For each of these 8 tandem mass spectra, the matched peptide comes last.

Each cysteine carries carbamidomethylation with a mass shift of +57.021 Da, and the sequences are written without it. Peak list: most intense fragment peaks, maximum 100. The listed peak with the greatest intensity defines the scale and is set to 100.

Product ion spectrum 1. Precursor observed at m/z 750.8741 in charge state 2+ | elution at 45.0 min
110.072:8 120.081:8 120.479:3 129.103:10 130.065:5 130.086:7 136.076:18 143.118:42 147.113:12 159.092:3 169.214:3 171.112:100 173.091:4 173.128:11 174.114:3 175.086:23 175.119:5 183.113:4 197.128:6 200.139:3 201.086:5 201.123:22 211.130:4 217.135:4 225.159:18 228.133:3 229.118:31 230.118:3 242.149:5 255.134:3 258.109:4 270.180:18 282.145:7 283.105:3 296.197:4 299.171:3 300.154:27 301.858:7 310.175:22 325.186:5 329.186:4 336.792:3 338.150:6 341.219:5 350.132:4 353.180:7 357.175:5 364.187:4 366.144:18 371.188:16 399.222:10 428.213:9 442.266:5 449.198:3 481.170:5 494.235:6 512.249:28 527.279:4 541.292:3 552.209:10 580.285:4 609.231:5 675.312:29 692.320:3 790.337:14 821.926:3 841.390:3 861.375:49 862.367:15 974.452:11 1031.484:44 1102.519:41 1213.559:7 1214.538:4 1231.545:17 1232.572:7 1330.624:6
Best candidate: VAVEAGIADYW(ox)YK
How sure: 0.90
Mods: oxidation on W11 | Share of listed intensity explained: 73% | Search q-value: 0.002 | Stretches of unproven order: V1-A2
Matched peaks: y1-H2O (129.103), y1-NH3 (130.086), imm. Y (136.076), a2 (143.118), y1 (147.113), imm. W (159.092), b2 (171.112), int. EA-CO (173.091), int. EA (201.086), int. VE-CO (201.123), int. VE (229.118), int. AGI (242.149), int. EAG (258.109), b3 (270.180), int. AVE-H2O (282.145), int. AVE (300.154), y2 (310.175), int. YW(ox)-CO (338.150), int. ADY (350.132), int. VEAG (357.175), int. YW(ox) (366.144), int. AVEA (371.188), b4 (399.222), int. DYW(ox) (481.170), y3-H2O (494.235), y3 (512.249), b6 (527.279), int. ADYW(ox) (552.209), y4 (675.312), y5 (790.337), y6 (861.375), y7 (974.452), y8 (1031.484), y9 (1102.519), y10-H2O (1213.559), y10-NH3 (1214.538), y11 (1330.624)

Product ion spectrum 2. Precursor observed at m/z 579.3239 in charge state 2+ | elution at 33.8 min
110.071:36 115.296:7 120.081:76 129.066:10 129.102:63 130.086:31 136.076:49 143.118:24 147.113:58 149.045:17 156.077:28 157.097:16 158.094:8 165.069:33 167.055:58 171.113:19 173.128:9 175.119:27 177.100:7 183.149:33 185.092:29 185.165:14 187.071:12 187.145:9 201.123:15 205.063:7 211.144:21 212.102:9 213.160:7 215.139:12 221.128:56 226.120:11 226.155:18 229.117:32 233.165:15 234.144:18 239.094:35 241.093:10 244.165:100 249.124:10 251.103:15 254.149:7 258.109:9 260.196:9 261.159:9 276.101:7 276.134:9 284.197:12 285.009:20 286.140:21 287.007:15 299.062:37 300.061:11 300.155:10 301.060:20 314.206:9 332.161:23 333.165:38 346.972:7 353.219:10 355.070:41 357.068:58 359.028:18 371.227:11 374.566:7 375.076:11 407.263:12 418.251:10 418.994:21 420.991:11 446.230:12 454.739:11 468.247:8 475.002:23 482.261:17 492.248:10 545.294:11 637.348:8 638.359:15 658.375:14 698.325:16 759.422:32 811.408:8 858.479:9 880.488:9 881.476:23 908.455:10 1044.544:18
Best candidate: LN(deam)AVTIVSDPK
How sure: 0.99
Mods: deamidation on N2 | Share of listed intensity explained: 23% | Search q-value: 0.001 | Stretches of unproven order: V7-D9
Matched peaks: y1-H2O (129.102), y1-NH3 (130.086), y1 (147.113), a2 (201.123), y2-H2O (226.155), b2 (229.117), y2 (244.165), b3 (300.155), b5-H2O (482.261), y5 (545.294), y6 (658.375), y7 (759.422), y10 (1044.544)

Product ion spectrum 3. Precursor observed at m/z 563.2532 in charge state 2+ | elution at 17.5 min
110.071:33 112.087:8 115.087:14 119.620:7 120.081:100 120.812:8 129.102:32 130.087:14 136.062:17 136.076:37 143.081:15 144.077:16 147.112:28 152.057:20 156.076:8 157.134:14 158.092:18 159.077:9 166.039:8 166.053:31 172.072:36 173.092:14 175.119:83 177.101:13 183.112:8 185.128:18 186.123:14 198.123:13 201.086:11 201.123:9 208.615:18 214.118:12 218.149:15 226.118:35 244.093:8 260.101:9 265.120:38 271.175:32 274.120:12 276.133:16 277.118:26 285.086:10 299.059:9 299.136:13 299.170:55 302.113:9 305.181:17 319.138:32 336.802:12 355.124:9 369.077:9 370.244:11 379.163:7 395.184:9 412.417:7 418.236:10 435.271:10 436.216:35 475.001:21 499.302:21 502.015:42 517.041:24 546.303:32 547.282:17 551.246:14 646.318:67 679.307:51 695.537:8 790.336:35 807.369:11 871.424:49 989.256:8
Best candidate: NGFQGADMSAK
How sure: 0.99
Mods: none | Share of listed intensity explained: 32% | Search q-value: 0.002 | Stretches of unproven order: N1-G2, G5-A6
Matched peaks: imm. F (120.081), y1-H2O (129.102), y1-NH3 (130.087), a2 (144.077), y1 (147.112), b2 (172.072), y2-NH3 (201.123), y2 (218.149), int. GAD (244.093), y5²⁺ (276.133), b3-NH3 (302.113), y3 (305.181), b3 (319.138), y8-H2O²⁺ (395.184), y4 (436.216), y5 (551.246), y7 (679.307), y8-NH3 (790.336), y8 (807.369)

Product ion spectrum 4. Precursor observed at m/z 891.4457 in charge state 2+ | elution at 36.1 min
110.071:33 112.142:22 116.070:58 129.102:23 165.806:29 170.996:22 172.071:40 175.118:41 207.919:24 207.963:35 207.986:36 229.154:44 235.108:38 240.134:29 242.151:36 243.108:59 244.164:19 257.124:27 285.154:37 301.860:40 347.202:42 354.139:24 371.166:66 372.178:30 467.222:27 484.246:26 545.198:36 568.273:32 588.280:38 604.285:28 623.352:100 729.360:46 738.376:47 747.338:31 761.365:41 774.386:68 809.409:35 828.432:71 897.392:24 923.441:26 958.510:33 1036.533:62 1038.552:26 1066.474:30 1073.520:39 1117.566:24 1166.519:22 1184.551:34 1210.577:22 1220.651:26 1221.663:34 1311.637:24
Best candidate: QASQM(ox)AILNAN(deam)YIATR
How sure: 0.99
Mods: oxidation on M5 and deamidation on N11 | Share of listed intensity explained: 24% | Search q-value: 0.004 | Stretches of unproven order: Q1-M5, A6-I7, Y12-I13, A14-T15
Matched peaks: y1 (175.118), y3 (347.202), b5-NH3 (545.198), y5 (623.352), y6 (738.376), y7 (809.409), y8 (923.441), y9 (1036.533), y11 (1220.651), y11 isotope (1221.663)

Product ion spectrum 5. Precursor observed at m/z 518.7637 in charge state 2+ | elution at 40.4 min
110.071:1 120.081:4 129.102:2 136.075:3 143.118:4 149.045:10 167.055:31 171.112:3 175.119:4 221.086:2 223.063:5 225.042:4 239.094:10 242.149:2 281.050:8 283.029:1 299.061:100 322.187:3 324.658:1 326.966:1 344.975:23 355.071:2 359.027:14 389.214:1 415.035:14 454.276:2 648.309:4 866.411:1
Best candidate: GIAFPNDFR
How sure: 0.85
Mods: none | Share of listed intensity explained: 11% | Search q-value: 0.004 | Stretches of unproven order: G1-I2, P5-D7
Matched peaks: imm. F (120.081), a2 (143.118), b2 (171.112), y1 (175.119), b3 (242.149), y2 (322.187), y5²⁺ (324.658), b4 (389.214), y5 (648.309), y7 (866.411)

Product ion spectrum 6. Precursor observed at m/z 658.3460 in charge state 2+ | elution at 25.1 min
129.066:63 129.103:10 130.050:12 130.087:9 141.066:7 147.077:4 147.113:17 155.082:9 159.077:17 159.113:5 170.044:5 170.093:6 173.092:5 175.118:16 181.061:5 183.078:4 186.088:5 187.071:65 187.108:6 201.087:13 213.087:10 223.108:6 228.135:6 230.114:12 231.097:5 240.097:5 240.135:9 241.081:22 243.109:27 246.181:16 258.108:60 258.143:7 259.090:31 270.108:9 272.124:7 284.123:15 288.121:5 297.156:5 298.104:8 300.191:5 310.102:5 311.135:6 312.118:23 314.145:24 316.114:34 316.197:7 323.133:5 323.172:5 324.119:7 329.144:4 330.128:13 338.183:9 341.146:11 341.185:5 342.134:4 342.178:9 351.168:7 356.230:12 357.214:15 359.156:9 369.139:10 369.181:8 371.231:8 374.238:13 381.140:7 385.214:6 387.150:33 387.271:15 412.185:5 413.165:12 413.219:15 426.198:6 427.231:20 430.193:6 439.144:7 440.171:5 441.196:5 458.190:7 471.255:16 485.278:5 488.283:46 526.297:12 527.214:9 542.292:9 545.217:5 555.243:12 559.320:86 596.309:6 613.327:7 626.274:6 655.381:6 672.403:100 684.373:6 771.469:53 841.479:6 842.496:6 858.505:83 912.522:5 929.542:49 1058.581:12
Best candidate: AGEEASVIANQVK
How sure: 0.99
Mods: none | Share of listed intensity explained: 75% | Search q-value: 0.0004 | Stretches of unproven order: A1-G2
Matched peaks: b2 (129.066), y1-H2O (129.103), y1-NH3 (130.087), int. AS-H2O (141.066), y1 (147.113), int. AS (159.077), int. SV-CO (159.113), int. EA-CO (173.092), int. EA-H2O (183.078), int. AN (186.088), int. GE (187.071), int. SV (187.108), int. EA (201.087), int. QV (228.135), a3 (230.114), b3-H2O (240.097), int. ASV-H2O (240.135), int. NQ (243.109), y2 (246.181), b3 (258.108), int. ASV (258.143), int. EAS-H2O (270.108), int. EAS (288.121), int. GEE-H2O (298.104), int. SVI (300.191), int. EEA-H2O (312.118), int. ANQ (314.145), int. GEE (316.114), int. EEA (330.128), int. NQV (342.178), y3-H2O (356.230), y3-NH3 (357.214), a4 (359.156), b4-H2O (369.139), int. ASVI (371.231), y3 (374.238), b4 (387.150), int. IANQ (427.231), a5 (430.193), b5 (458.190), y4-NH3 (471.255), y4 (488.283), b6-H2O (527.214), y5-NH3 (542.292), b6 (545.217), y5 (559.320), b7-H2O (626.274), y6-NH3 (655.381), y6 (672.403), y7 (771.469), y8-NH3 (841.479), y8 (858.505), y9-NH3 (912.522), y9 (929.542), y10 (1058.581)

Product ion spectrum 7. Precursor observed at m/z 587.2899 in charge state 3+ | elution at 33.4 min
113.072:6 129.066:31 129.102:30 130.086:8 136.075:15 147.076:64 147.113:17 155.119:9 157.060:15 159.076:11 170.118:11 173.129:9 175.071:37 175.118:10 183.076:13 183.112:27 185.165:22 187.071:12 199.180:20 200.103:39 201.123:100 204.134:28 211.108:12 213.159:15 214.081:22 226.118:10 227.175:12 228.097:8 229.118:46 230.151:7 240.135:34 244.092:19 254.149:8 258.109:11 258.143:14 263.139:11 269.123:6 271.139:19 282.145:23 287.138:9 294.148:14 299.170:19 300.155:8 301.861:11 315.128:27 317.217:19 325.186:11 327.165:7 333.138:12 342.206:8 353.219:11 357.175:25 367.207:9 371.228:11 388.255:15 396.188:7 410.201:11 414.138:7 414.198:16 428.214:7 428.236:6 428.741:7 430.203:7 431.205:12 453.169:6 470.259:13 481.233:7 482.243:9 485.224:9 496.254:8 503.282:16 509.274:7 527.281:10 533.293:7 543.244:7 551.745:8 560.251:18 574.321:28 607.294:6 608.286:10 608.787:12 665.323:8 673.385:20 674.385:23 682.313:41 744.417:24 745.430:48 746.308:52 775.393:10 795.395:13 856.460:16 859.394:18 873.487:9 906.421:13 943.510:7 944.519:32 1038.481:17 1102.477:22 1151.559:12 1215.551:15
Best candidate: SSGTVILDQLGEEHM(ox)K
How sure: 0.99
Mods: oxidation on M15 | Share of listed intensity explained: 43% | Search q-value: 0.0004 | Stretches of unproven order: G3-T4, V5-I6, D8-Q9, G11-E12
Matched peaks: y1-H2O (129.102), y1-NH3 (130.086), a2 (147.076), y1 (147.113), b2-H2O (157.060), b2 (175.071), b3-H2O (214.081), y2-CH4SO (230.151), int. GTV-H2O (240.135), int. GTV (258.143), int. LGE-H2O (282.145), y2 (294.148), int. QLG (299.170), int. LGE (300.155), b4-H2O (315.128), b4 (333.138), int. LDQ (357.175), y3-CH4SO (367.207), int. GTVI (371.228), b5-H2O (414.198), int. QLGE (428.214), y7²⁺ (430.203), y3 (431.205), int. GEEH (453.169), int. ILDQ (470.259), y8-H2O²⁺ (485.224), y4-CH4SO (496.254), b6-H2O (527.281), y9²⁺ (551.745), y4 (560.251), y10²⁺ (608.286), y10²⁺ isotope (608.787), y6-CH4SO (682.313), y6 (746.308), y7-CH4SO (795.395), y7 (859.394), y9-CH4SO (1038.481), y9 (1102.477), y10-CH4SO (1151.559), y10 (1215.551)

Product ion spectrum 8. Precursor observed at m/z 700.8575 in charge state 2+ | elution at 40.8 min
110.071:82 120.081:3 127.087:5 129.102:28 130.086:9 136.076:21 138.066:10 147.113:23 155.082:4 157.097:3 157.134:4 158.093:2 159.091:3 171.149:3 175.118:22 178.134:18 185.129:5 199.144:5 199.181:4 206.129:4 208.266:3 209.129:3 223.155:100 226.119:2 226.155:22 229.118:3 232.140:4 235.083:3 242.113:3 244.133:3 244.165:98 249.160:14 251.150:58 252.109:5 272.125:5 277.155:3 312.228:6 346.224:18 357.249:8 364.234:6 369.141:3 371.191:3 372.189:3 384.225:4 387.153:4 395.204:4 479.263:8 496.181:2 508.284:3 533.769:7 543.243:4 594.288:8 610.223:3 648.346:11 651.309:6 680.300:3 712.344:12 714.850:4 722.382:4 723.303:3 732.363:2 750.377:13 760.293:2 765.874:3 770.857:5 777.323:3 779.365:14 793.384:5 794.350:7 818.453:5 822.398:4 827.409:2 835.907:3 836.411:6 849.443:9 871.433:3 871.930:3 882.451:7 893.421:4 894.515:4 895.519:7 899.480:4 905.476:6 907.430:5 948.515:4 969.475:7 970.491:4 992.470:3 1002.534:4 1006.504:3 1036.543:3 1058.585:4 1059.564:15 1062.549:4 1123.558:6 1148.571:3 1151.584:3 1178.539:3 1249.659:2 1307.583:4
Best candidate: LYGPSGIGM(ox)LYGR at M+1
How sure: 0.90
Mods: oxidation on M9 | Share of listed intensity explained: 16% | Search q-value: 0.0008 | Stretches of unproven order: L1-Y2, G6-I7, G8-M9
Matched peaks: imm. Y (136.076), y1-NH3 (158.093), y1 (175.118), y2 (232.140), a2 (249.160), b2 (277.155), y3 (395.204), y4 (508.284), y10²⁺ (533.769), y6-CH4SO (648.346), y6 (712.344), y8-CH4SO (818.453), y8 (882.451), y9 (969.475), y10-CH4SO (1002.534), y11-CH4SO (1059.564), y11 (1123.558)

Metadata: Peptides were generated by digestion with trypsin. The peptide ions were fragmented by HCD; the mass spectrometer was Q Exactive.